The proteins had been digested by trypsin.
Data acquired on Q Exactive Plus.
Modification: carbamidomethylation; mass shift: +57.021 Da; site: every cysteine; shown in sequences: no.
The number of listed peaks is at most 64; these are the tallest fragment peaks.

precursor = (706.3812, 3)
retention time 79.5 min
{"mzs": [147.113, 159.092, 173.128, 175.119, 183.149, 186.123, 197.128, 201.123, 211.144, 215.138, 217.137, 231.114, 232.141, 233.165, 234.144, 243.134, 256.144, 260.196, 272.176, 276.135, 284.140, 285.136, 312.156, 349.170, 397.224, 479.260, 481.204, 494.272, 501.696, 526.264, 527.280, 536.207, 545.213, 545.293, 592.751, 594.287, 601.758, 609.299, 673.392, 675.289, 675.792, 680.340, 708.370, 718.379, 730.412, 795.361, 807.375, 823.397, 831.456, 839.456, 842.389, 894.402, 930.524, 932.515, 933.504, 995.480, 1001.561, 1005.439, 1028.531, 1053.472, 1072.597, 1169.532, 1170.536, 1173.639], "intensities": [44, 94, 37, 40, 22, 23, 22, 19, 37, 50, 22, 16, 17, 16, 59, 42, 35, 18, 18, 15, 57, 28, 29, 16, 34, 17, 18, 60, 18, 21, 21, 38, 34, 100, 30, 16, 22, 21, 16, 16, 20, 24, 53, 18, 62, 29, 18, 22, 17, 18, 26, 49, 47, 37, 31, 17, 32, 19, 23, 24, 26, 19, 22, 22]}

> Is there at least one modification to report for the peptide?
No, none.

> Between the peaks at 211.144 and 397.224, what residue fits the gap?
gap=186.080; residue=tryptophan (W); residue mass=186.079

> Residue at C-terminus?
Lysine, symbol K.

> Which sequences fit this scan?
LPWLEASFTAASLGKPVDSK, almost certain

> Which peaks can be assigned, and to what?
y1 147.113, Imm-W 159.092, a2 183.149, b2 211.144, y2 234.144, PVD internal 312.156, y3 349.170, b3 397.224, PWLE internal 526.264, y5-H2O 527.280, y5 545.293, y6 673.392, y7 730.412, y9 930.524, y10 1001.561, y11 1072.597, y12 1173.639

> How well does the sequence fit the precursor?
Since the calculated m/z is 706.3808, the error works out to +0.6 ppm.